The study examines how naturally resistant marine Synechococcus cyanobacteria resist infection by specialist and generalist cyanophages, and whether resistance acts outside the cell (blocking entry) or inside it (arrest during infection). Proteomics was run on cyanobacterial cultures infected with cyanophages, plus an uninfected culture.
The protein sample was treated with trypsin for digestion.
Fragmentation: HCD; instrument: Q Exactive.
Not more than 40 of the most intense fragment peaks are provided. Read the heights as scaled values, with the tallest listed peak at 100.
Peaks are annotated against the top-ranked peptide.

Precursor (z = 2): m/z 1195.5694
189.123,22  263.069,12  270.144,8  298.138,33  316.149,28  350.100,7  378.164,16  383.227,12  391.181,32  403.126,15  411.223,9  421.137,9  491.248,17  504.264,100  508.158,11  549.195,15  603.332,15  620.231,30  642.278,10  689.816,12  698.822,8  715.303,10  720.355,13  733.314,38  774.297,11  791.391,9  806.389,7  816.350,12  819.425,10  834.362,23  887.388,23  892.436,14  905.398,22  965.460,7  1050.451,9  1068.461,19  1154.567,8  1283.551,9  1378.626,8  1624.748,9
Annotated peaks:
189.123,y2
391.181,y4
504.264,y5
603.332,y6
263.069,b2
350.100,b3
421.137,b4
549.195,b5
620.231,b6
733.314,b7
834.362,b8
905.398,b9
1068.461,b10
1283.551,b12
1624.748,b15
403.126,b4-H2O
715.303,b7-H2O
816.350,b8-H2O
887.388,b9-H2O
1050.451,b10-H2O
1378.626,b13-H2O
298.138,int IN[+0.9840]S-H2O
316.149,int IN[+0.9840]S
378.164,int DYV
491.248,int LDYV
Interpretation: DM[+15.9949]SAQALTAYNTLLDYVIN[+0.9840]SLG
Probability: 95%
Mods: oxidation on M2 and deamidation on N19
Formula: C104H164N24O38S
Precursor mass error: -4.9 ppm
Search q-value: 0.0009
Order not fixed by the main ion series: D1-M2, N11-T12, L13-D15, N19-S20, L21-G22